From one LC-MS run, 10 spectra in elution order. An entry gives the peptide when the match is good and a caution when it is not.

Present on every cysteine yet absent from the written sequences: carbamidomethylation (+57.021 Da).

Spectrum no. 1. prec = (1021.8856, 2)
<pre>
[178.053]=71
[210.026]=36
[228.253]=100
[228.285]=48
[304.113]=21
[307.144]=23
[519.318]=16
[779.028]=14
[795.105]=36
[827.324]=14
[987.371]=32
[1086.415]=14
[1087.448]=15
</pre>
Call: TSDASCTSM(+15.99)VCGGNEYCK
Estimated probability: 0.90
Matched intensity: 24%
Explained peaks: 304.11 -> b3+, 307.14 -> y2+, 827.32 -> y7+, 987.37 -> y8+, 1086.42 -> y9+

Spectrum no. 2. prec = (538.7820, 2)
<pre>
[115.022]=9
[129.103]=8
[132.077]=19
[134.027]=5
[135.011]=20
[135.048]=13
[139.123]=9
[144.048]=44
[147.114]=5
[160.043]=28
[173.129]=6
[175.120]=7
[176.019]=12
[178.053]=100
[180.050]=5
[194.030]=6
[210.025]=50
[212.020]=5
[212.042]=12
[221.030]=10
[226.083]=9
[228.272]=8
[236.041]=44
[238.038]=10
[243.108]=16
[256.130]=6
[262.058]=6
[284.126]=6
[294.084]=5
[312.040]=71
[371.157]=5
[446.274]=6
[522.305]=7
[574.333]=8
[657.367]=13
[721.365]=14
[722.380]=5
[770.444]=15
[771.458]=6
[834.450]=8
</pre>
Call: NQIM(+15.99)QSLAR
Estimated probability: 0.90
Matched intensity: 13%
Explained peaks: 175.12 -> y1+, 226.08 -> b2-NH3+, 243.11 -> b2+, 446.27 -> y4+, 574.33 -> y5+, 657.37 -> y6-CH4SO+, 721.37 -> y6+, 834.45 -> y7+

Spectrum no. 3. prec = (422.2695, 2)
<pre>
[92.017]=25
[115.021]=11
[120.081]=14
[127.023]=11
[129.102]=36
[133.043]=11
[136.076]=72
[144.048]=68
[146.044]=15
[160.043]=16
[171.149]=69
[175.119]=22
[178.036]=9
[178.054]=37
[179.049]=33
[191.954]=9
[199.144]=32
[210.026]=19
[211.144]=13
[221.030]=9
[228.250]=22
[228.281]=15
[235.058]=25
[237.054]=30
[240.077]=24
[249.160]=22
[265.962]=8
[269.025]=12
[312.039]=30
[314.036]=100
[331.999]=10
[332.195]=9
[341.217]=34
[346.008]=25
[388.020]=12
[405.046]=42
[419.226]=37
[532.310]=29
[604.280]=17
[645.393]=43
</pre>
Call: VVILSGAGK
Estimated probability: 0.99
Matched intensity: 24%
Explained peaks: 129.10 -> y1-H2O+, 171.15 -> a2+, 199.14 -> b2+, 332.20 -> y4+, 419.23 -> y5+, 532.31 -> y6+, 645.39 -> y7+

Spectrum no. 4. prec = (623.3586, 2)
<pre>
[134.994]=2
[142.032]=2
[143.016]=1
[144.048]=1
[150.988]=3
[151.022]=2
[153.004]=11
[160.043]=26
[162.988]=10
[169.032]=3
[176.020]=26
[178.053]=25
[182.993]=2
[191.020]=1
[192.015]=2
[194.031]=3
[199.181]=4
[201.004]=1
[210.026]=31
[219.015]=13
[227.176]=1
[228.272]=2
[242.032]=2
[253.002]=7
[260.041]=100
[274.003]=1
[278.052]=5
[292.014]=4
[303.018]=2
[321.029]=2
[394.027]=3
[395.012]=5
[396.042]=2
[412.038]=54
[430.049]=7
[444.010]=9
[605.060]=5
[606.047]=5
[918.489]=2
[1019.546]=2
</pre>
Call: LLTSADTVAVGAK
Estimated probability: 0.60
Other candidates: anything else (0.40)
Explained peaks: 199.18 -> a2+, 227.18 -> b2+, 918.49 -> y10+, 1019.55 -> y11+

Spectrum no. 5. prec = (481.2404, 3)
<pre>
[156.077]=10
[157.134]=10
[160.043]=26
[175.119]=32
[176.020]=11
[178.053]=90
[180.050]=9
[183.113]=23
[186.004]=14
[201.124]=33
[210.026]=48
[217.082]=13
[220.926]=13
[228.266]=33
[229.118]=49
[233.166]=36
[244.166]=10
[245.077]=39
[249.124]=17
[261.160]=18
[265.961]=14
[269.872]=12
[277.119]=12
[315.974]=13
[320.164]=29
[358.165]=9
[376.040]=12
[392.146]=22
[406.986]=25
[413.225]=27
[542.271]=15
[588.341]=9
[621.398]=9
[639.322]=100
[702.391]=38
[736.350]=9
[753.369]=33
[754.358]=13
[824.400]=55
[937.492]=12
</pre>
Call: LDEFLANPETHR
Estimated probability: 0.99
Matched intensity: 56%
Source protein: Aminopeptidase N (DBV15_03903, A0A4S2KPJ3)
Explained peaks: 175.12 -> y1+, 201.12 -> a2+, 217.08 -> int. DE-CO, 229.12 -> b2+, 233.17 -> int. FL-CO, 245.08 -> int. DE, 249.12 -> int. EF-CO, 261.16 -> int. FL, 277.12 -> int. EF, 320.16 -> y5++, 358.17 -> b3+, 392.15 -> int. DEF, 413.23 -> y3+, 542.27 -> y4+, 639.32 -> y5+, 736.35 -> y6-NH3+, 753.37 -> y6+, 824.40 -> y7+, 937.49 -> y8+

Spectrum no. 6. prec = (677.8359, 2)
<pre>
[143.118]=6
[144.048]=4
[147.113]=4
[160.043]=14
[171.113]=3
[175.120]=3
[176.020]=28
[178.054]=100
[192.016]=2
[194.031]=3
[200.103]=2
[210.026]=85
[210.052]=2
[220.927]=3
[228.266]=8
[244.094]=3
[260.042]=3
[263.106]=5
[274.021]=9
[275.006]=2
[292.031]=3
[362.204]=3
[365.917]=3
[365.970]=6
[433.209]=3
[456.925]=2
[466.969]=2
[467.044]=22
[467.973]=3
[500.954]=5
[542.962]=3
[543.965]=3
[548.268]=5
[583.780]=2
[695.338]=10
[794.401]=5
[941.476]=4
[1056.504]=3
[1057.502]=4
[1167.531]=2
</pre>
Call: VAQDFVFGETNK
Estimated probability: 0.90
Matched intensity: 13%
Explained peaks: 143.12 -> a2+, 147.11 -> y1+, 171.11 -> b2+, 362.20 -> y3+, 548.27 -> y5+, 583.78 -> y10-H2O++, 695.34 -> y6+, 794.40 -> y7+, 941.48 -> y8+, 1056.50 -> y9+, 1057.50 -> y9+ M+1, 1167.53 -> y10-NH3+

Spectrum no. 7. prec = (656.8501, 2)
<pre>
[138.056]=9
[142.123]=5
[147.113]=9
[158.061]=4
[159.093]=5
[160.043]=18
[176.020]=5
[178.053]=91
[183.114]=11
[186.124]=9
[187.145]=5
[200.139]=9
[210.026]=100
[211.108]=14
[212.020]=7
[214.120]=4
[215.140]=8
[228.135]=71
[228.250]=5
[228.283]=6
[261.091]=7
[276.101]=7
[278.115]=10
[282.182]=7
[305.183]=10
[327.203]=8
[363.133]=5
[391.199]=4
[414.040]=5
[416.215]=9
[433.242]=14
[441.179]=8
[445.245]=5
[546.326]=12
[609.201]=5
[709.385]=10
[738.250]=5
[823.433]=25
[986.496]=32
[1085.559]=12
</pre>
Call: LNVYNYIQGTK
Estimated probability: 0.99
Matched intensity: 42%
Explained peaks: 147.11 -> y1+, 200.14 -> a2+, 211.11 -> b2-NH3+, 228.14 -> b2+, 305.18 -> y3+, 327.20 -> b3+, 391.20 -> int. NYI, 416.22 -> y4-NH3+, 433.24 -> y4+, 441.18 -> int. YNY, 546.33 -> y5+, 709.39 -> y6+, 823.43 -> y7+, 986.50 -> y8+, 1085.56 -> y9+

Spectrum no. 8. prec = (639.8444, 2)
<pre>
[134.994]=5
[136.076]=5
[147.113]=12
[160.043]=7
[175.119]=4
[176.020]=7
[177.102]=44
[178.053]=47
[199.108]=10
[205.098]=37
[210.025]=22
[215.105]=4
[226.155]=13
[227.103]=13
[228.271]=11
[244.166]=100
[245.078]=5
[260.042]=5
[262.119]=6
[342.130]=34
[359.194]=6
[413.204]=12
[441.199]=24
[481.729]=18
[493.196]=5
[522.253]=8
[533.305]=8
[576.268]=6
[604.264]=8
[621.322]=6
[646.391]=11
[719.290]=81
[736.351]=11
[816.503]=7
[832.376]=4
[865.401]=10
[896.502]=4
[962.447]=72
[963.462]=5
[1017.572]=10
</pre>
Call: FNSNGILSITGR
Estimated probability: 0.90
Matched intensity: 7%
Explained peaks: 175.12 -> y1+, 262.12 -> b2+, 533.31 -> y5+, 646.39 -> y6+, 816.50 -> y8+, 1017.57 -> y10+

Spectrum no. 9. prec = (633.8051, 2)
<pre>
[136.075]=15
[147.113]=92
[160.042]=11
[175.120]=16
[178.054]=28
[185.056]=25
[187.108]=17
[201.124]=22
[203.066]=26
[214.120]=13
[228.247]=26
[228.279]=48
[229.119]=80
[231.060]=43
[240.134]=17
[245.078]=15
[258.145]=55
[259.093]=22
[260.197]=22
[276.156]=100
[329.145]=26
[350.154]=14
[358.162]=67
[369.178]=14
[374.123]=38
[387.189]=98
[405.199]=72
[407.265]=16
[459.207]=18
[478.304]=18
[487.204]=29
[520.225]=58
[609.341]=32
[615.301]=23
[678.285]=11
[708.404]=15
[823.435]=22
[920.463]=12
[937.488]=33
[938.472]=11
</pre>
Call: DDVNDVMAFIK
Estimated probability: 0.99
Matched intensity: 28%
Source protein: Fructose-1,6-bisphosphatase isozyme 2 (LOC112458978, A0A6J1QB95)
Explained peaks: 147.11 -> y1+, 203.07 -> a2+, 231.06 -> b2+, 260.20 -> y2+, 329.15 -> int. DVN, 350.15 -> int. MAF, 407.27 -> y3+, 478.30 -> y4+, 609.34 -> y5+, 708.40 -> y6+, 823.44 -> y7+, 920.46 -> y8-NH3+, 937.49 -> y8+

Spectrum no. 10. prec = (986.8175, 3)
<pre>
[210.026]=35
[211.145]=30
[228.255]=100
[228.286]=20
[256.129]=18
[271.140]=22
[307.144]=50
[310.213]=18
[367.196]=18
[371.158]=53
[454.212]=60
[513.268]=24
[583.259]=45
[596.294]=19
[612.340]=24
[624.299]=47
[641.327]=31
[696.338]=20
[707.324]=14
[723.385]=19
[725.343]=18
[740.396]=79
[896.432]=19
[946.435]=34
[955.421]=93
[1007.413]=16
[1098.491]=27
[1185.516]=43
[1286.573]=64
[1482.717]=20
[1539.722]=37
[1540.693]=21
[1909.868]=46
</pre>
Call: QAAIEAGVPIVPGTDGPVTSSDEAIEFCK
Estimated probability: 0.99
Matched intensity: 74%
Explained peaks: 211.15 -> int. PI, 256.13 -> int. PGT, 271.14 -> b3+, 307.14 -> y2+, 310.21 -> int. VPI, 367.20 -> b4-NH3+, 371.16 -> int. PGTD, 454.21 -> y3+, 513.27 -> b5+, 583.26 -> y4+, 624.30 -> b7-NH3+, 641.33 -> b7+, 696.34 -> y5+, 740.40 -> b8+, 896.43 -> y7+, 946.44 -> y18-H2O++, 955.42 -> y18++, 1098.49 -> y9+, 1185.52 -> y10+, 1286.57 -> y11+, 1539.72 -> y14+, 1909.87 -> y18+

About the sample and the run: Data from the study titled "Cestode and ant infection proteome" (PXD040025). The specimen is from Temnothorax nylanderi. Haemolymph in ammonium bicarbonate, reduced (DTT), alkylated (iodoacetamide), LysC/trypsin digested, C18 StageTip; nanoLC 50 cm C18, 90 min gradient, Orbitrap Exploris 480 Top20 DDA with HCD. Digestion: trypsin. Fragmented by HCD.